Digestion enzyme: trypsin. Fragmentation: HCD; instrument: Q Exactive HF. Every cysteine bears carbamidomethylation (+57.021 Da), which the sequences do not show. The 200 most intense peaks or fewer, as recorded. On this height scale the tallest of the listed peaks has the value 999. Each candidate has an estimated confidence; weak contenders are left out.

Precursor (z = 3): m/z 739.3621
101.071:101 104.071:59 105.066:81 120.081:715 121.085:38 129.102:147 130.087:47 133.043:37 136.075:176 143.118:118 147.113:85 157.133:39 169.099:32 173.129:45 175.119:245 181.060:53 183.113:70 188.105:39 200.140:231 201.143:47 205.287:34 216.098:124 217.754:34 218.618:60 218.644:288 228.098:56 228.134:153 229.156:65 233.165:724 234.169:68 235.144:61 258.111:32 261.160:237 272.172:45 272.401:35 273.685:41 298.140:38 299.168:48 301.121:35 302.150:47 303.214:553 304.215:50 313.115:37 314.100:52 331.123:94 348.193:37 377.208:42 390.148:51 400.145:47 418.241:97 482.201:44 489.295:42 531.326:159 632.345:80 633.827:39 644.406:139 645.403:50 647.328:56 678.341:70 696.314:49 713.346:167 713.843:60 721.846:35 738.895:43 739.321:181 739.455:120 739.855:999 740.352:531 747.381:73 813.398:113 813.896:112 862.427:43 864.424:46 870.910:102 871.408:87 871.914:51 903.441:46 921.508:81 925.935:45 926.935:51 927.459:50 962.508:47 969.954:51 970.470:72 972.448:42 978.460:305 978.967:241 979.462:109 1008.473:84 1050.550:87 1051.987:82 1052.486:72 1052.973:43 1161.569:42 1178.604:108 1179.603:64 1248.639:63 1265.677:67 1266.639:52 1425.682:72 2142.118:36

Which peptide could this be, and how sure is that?
IFSQDSLCSQENYIIDKR
Confidence: 0.99

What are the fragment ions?
| m/z | ion |
|---|---|
| 101.071 | immonium Q |
| 120.081 | immonium F |
| 121.085 | immonium F+i |
| 133.043 | immonium C(cam) |
| 136.075 | immonium Y |
| 175.119 | y_1 |
| 216.098 | internal SQ |
| 233.165 | a_2 |
| 234.169 | a_2+i |
| 258.111 | internal QE |
| 261.160 | b_2 |
| 303.214 | y_2 |
| 304.215 | y_2+i |
| 313.115 | internal SQD-H2O |
| 331.123 | internal SQD |
| 348.193 | b_3 |
| 418.241 | y_3 |
| 531.326 | y_4 |
| 644.406 | y_5 |
| 645.403 | y_5+i |
| 713.346 | y_11(2+) |
| 713.843 | y_11(2+)+i |
| 813.398 | y_13(2+) |
| 813.896 | y_13(2+)+i |
| 870.910 | y_14(2+) |
| 871.408 | y_14(2+)+i |
| 871.914 | y_14(2+)+2i |
| 921.508 | y_7 |
| 925.935 | y_15-H2O(2+) |
| 969.954 | y_16-NH3(2+) |
| 978.460 | y_16(2+) |
| 978.967 | y_16(2+)+i |
| 979.462 | y_16(2+)+2i |
| 1050.550 | y_8 |
| 1051.987 | y_17(2+) |
| 1052.486 | y_17(2+)+i |
| 1161.569 | y_9-NH3 |
| 1178.604 | y_9 |
| 1179.603 | y_9+i |
| 1248.639 | y_10-NH3 |
| 1425.682 | y_11 |

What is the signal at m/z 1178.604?
m/z 1178.604 represents y_9, namely the last 9 residues (QENYIIDKR), charge 1+.